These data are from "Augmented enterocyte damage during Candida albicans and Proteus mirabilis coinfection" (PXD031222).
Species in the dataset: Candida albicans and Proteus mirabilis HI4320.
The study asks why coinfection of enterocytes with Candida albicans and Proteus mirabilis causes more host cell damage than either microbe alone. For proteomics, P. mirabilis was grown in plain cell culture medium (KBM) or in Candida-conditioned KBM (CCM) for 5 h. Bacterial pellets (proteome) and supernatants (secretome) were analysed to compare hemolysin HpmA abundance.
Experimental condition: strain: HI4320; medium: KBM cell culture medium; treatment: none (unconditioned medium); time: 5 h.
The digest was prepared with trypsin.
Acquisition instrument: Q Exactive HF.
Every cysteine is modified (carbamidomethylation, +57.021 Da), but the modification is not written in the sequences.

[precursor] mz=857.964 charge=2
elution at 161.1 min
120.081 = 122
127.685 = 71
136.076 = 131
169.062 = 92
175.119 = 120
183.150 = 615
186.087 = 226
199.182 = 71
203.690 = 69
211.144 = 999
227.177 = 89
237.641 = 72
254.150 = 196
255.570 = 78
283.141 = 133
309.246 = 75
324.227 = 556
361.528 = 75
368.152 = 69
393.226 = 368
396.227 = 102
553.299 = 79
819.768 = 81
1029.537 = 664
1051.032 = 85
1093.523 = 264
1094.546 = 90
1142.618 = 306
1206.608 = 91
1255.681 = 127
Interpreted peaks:
175.119: y1 +R
393.226: y3 +AF
1093.523: y9
1206.608: y10 +L
186.087: b2 +GQ
283.141: b3 +P
396.227: b4 +L
1029.537: y9-CH4SO
1142.618: y10-CH4SO
169.062: b2-NH3
324.227: int(PLI)
120.081: F immonium
Interpretation: GQPLILPEM[Oxidation]VIDAFR (99%)
Mods: oxidation on M9
Molecular formula: C78H127N19O22S
Theoretical neutral mass: 1713.9124 Da
Explained intensity: 50%
Backbone bonds with an ion: 7 of 14
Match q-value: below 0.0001
Protein: Aminopeptidase N (pepN, B4EVC1)
Position in protein: 586-600
Organism: Proteus mirabilis
Measured neutral mass: 1713.913 Da
Order not shown by the fragments: G1-Q2, P7-D12, A13-F14